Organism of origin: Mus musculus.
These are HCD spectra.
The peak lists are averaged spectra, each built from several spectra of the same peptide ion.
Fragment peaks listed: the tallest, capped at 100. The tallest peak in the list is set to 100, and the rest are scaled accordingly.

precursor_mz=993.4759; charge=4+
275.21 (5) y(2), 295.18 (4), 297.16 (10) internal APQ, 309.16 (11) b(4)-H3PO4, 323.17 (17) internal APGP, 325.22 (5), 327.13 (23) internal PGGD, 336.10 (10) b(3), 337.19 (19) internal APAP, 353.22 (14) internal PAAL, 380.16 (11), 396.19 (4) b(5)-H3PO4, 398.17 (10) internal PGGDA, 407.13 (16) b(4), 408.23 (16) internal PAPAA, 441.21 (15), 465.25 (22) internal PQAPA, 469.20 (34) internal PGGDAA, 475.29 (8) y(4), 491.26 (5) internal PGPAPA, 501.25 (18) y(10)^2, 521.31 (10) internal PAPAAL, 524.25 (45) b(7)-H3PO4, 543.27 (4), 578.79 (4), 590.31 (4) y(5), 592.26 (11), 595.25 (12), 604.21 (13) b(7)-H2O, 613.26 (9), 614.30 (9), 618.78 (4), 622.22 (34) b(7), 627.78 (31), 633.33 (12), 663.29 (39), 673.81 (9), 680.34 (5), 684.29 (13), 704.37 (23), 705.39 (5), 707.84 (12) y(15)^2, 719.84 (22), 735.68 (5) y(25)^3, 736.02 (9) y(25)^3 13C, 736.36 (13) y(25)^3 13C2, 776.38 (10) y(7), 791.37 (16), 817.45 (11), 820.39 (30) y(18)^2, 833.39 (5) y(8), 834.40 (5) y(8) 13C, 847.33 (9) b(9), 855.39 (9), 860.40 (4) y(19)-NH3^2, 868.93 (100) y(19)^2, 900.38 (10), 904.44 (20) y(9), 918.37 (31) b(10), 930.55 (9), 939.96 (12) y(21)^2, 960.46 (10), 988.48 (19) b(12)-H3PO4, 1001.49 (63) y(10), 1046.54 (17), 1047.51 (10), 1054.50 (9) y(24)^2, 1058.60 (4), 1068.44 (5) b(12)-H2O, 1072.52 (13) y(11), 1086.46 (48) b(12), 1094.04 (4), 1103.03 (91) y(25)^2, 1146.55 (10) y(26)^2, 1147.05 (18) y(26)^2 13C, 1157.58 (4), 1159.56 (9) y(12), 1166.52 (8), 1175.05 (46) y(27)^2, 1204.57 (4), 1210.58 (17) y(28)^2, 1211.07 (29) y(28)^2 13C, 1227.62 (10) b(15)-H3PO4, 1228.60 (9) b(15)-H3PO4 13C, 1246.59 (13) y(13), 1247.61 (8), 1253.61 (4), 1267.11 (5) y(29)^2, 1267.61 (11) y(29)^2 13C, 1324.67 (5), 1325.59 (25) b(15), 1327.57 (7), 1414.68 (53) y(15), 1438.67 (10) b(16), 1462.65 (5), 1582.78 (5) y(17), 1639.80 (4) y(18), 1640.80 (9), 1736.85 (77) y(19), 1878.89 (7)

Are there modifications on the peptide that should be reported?
Yes - phosphorylation on S1.

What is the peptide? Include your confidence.
S(ph)PAASGAPQAPAPAALLAGSPGGDAAPGPAPASSAPAGGEDAEKK
How sure: high, 98%

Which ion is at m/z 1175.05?
The m/z 1175.05 peak is y(27)^2, meaning the last 27 residues (GSPGGDAAPGPAPASSAPAGGEDAEKK), charge 2+.

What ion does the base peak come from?
Peak at m/z 868.93, assigned y(19)^2: the last 19 residues (PGPAPASSAPAGGEDAEKK), charge 2+.

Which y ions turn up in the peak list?
y2, y4, y5, y7, y8, y9, y10, y11, y12, y13, y15, y17, y18, y19, y21, y24, y25, y26, y27, y28 and y29.